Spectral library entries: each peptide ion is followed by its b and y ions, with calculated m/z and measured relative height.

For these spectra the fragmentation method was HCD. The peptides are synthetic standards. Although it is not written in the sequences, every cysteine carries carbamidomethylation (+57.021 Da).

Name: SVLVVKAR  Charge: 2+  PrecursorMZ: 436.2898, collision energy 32
175.119; 200 y1
187.108; 609 b2
237.163; 40 y4(2+)
246.156; 70 y2
286.698; 90 y5(2+)
300.192; 260 b3
343.240; 310 y6(2+)
374.251; 250 y3
392.774; 30 y7(2+)
399.260; 40 b4
473.319; 849 y4
572.388; 849 y5
685.472; 999 y6

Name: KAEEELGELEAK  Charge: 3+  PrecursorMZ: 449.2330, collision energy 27
147.113; 60 y1
200.139; 60 b2
218.150; 220 y2
230.642; 30 y4(2+)
294.137; 20 b5(2+)
323.674; 30 y6(2+)
329.182; 140 b3
347.193; 110 y3
380.216; 50 y7(2+)
458.225; 140 b4
460.277; 370 y4
587.267; 899 b5
589.319; 170 y5
646.341; 999 y6
700.351; 100 b6
757.373; 70 b7
759.425; 100 y7
886.415; 50 b8

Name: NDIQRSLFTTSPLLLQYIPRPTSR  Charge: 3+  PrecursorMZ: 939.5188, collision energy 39
175.119; 999 y1
230.077; 938 b2
262.151; 143 y2
343.161; 469 b3
357.206; 285 y6(2+)
413.748; 122 y7(2+)
460.251; 775 y4
487.756; 143 b8(2+)
495.280; 184 y8(2+)
538.280; 163 b9(2+)
559.309; 163 y9(2+)
615.851; 82 y10(2+)
616.353; 102 y5
627.321; 285 b5
713.405; 530 y6
737.388; 184 b13(2+)
777.462; 367 y13(2+)
820.978; 184 y14(2+)
826.489; 204 y7
827.437; 510 b7
871.502; 184 y15(2+)
922.025; 285 y16(2+)
974.505; 693 b8
989.553; 204 y8
995.560; 306 y17(2+)
1052.102; 122 y18(2+)
1075.553; 408 b9
1095.618; 408 y19(2+)
1117.611; 122 y9
1176.601; 163 b10
1230.695; 163 y10
1263.633; 673 b11
1473.770; 306 b13

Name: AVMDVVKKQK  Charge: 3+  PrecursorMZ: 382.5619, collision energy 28
147.113; 80 y1
171.113; 170 b2
275.171; 50 y2
315.719; 20 y5(2+)
365.253; 170 y6(2+)
403.266; 110 y3
422.766; 220 y7(2+)
488.286; 999 y8(2+)
531.361; 190 y4
537.821; 180 y9(2+)
630.430; 210 y5
729.498; 120 y6
844.525; 220 y7
975.566; 10 y8

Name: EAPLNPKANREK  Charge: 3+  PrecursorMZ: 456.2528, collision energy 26
147.113; 17 y1
201.087; 50 b2
373.219; 17 y6(2+)
421.746; 266 y7(2+)
478.767; 266 y8(2+)
535.309; 216 y9(2+)
583.836; 999 y10(2+)
617.337; 50 y5
619.354; 33 y11(2+)
842.484; 50 y7

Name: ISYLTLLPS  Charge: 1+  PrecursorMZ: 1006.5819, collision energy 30
201.123; 86 b2
203.103; 599 y2
316.187; 114 y3
364.187; 542 b3
477.271; 314 b4
578.318; 999 b5
691.403; 885 b6
804.487; 143 b7

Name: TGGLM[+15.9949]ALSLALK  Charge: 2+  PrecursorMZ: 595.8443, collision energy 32
147.113; 330 y1
159.076; 260 b2
216.098; 889 b3
260.197; 250 y2
329.182; 180 b4
331.234; 260 y3
431.757; 280 y8(2+)
444.318; 140 y4
476.217; 70 b5
488.299; 130 y9(2+)
516.810; 40 y10(2+)
531.350; 500 y5
545.320; 60 y11(2+)
547.254; 60 b6
644.434; 509 y6
660.339; 30 b7
715.471; 999 y7
747.371; 20 b8
862.507; 829 y8
931.492; 40 b10
975.591; 60 y9
1032.612; 100 y10
1089.634; 60 y11

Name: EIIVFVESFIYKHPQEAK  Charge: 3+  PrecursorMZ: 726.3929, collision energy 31
147.113; 270 y1
218.150; 160 y2
243.134; 999 b2
347.193; 120 y3
356.218; 410 b3
455.286; 50 b4
475.251; 120 y4
572.304; 929 y5
630.840; 40 y10(2+)
674.356; 210 y11(2+)
709.363; 549 y6
738.878; 340 y12(2+)
788.412; 380 y13(2+)
837.458; 210 y7
861.946; 579 y14(2+)
911.480; 330 y15(2+)
968.022; 170 y16(2+)
1000.521; 440 y8
1113.605; 280 y9
1260.674; 120 y10
1347.706; 120 y11

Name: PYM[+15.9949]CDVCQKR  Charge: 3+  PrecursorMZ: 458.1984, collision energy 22
175.119; 40 y1
261.123; 110 b2
296.155; 80 y4(2+)
303.214; 30 y2
345.689; 999 y5(2+)
403.203; 10 y6(2+)
408.159; 60 b3
431.272; 90 y3
483.218; 130 y7(2+)
556.736; 639 y8(2+)
568.189; 10 b4
591.303; 180 y4
638.268; 679 y9(2+)
683.216; 370 b5
782.285; 40 b6
965.429; 10 y7

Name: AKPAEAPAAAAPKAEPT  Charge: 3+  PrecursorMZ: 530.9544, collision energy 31
120.066; 90 y1
200.139; 280 b2
217.118; 609 y2
284.658; 20 b6(2+)
297.192; 70 b3
321.676; 230 y6(2+)
333.184; 120 b7(2+)
368.229; 50 b4
368.703; 80 b8(2+)
404.222; 230 b9(2+)
428.232; 20 y9(2+)
439.740; 170 b10(2+)
475.259; 40 b11(2+)
497.272; 260 b5
512.277; 60 y11(2+)
523.785; 30 b12(2+)
545.293; 50 y5
568.309; 380 b6
623.351; 30 b14(2+)
642.346; 999 y6
665.362; 70 b7
687.872; 280 b15(2+)
696.362; 80 y15(2+)
713.383; 230 y7
736.399; 330 b8
784.420; 170 y8
807.436; 480 b9
855.457; 80 y9
878.473; 270 b10
926.494; 40 y10
949.510; 80 b11
1023.547; 40 y11

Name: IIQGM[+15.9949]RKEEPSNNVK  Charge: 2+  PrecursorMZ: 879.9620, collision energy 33
147.113; 210 y1
227.175; 260 b2
246.181; 170 y2
355.234; 210 b3
360.224; 300 y3
474.267; 260 y4
658.352; 999 y6
700.354; 130 b12(2+)
702.849; 220 y12(2+)
757.375; 969 b13(2+)
766.878; 390 y13(2+)
806.909; 380 b14(2+)
823.420; 160 y14(2+)
916.437; 130 y8
972.530; 230 b8
1101.572; 659 b9
1200.633; 150 y10

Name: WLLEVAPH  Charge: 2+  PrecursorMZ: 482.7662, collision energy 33
156.077; 260 y1
253.130; 999 y2
300.171; 210 b2
324.167; 170 y3
333.184; 10 y6(2+)
413.255; 50 b3
423.235; 110 y4
552.278; 150 y5
665.362; 330 y6
778.446; 90 y7